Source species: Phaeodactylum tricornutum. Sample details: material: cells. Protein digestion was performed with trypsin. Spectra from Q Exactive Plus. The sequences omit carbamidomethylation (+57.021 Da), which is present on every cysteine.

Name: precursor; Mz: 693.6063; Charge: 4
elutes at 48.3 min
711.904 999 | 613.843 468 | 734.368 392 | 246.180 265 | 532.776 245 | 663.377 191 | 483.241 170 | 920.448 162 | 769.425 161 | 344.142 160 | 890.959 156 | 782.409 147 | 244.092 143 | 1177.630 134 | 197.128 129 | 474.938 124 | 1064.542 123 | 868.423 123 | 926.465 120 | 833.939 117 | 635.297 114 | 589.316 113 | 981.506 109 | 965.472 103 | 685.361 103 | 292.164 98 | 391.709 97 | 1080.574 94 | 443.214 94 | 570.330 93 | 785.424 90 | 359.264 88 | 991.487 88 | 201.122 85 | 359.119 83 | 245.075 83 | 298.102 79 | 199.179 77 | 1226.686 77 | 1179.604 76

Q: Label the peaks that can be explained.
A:
| m/z | ion |
|---|---|
| 246.180 | y2 +VK |
| 359.264 | y3 +L |
| 570.330 | y11 2+ |
| 1226.686 | y12 +S |
| 613.843 | y12 2+ |
| 663.377 | y13 2+ +V |
| 711.904 | y14 2+ +P |
| 474.938 | y14 3+ |
| 833.939 | y16 2+ +ED |
| 890.959 | y17 2+ +N |
| 292.164 | b2 +YK |
| 635.297 | b5 +VDE |
| 734.368 | b6 +V |
| 920.448 | b7 +W |
| 991.487 | b8 +A |
| 197.128 | int. PV |
| 244.092 | int. NE |
| 245.075 | int. DE |
| 344.142 | int. VDE |
| 359.119 | int. NED |
| 443.214 | int. VDEV |

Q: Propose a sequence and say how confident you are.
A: YKVDEVWANEDPVSGARPGENVLVK [secure, 99%]

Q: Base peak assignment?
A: You are looking at y14 2+ at m/z 711.904, which corresponds to the last 14 residues (PVSGARPGENVLVK), charge 2+.

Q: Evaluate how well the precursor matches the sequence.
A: Error +1.3 ppm vs. calculated m/z 693.6054.